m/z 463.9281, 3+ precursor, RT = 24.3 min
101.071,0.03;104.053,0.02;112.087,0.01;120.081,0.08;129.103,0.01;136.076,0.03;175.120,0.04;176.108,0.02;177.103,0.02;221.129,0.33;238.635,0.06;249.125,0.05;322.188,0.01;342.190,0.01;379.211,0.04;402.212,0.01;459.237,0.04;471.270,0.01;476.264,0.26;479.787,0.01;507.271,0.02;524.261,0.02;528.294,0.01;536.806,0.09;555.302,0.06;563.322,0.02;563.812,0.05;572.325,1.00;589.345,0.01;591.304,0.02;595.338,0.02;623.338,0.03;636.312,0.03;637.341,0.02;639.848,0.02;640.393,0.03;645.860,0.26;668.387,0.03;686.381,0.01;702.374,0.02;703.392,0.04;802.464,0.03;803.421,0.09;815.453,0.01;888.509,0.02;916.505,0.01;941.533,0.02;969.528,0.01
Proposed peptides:
  IFSPGTVTAEIVR	tentative
Measured neutral mass: 1388.762 Da
Ion assignments: 112.09: immonium R-NH3, 120.08: immonium F, 175.12: y1, 702.37: b7, 803.42: b8, 888.51: y8
Likely co-fragmented peptide: TFANRVNIPGFR, 3+, precursor 464.59. Ions: 249.13: b2, 322.19: y2, 379.21: y3, 476.26: y4, 589.35: y5, 703.39: y6, 916.51: b8

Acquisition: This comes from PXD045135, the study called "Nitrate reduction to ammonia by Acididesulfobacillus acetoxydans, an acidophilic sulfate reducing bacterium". Sampled organism(s): Acididesulfobacillus acetoxydans. Sample details: strain: DSM 29876; material: cells; medium: anoxic basal medium with glycerol and yeast extract; time: mid-exponential phase; treatment: sulfate as electron acceptor (20 mM sulfate). Proteins were cut into peptides with trypsin. Setup: Orbitrap Exploris 480, HCD.